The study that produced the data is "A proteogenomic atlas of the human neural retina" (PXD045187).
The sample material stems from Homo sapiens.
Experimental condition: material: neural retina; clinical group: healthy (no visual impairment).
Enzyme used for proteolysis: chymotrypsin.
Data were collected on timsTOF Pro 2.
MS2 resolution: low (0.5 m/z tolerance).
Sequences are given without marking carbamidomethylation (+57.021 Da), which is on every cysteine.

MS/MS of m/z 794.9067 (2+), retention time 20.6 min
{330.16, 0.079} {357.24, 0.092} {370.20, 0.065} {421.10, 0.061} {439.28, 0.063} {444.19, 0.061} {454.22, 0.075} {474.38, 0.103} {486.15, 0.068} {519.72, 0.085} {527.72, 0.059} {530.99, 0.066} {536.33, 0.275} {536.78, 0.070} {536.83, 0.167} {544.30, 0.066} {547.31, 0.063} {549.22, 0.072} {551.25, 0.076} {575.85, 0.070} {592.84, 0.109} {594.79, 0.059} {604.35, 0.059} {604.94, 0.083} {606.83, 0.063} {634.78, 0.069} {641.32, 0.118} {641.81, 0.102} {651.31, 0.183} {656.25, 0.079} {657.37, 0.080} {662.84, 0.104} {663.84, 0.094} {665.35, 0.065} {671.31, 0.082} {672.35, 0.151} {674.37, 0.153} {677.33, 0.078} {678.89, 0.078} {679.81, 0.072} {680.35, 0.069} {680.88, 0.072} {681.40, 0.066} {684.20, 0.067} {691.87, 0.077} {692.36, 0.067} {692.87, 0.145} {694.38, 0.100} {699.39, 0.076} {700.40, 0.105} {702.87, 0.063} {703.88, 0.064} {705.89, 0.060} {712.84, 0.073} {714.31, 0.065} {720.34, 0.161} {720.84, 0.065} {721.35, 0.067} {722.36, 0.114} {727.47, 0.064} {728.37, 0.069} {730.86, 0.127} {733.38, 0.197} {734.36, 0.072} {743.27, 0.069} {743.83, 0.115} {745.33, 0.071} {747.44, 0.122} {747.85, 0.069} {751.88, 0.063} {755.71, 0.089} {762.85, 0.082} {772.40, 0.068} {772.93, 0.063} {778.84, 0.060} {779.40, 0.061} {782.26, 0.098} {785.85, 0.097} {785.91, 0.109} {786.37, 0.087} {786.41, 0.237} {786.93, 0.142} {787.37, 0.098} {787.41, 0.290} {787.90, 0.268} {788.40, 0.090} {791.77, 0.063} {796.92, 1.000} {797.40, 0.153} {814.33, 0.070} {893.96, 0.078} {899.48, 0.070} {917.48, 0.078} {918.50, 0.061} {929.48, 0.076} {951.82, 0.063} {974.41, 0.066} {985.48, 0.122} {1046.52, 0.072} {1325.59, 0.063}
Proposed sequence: KTNEAQAIETARAW
Confidence: 90%
Modified residues: none
Molecular formula: C68H109N21O23
Precursor error: -1.1 ppm
Cleavages seen: 6 of 13
Explained peaks: 544.30 -> b(5), 604.35 -> y(5), 672.35 -> b(6), 730.86 -> y(13)++, 733.38 -> y(6), 734.36 -> y(6) iso1, 743.27 -> b(7), 785.91 -> precursor-H2O++, 899.48 -> y(8)-H2O, 917.48 -> y(8), 985.48 -> b(9)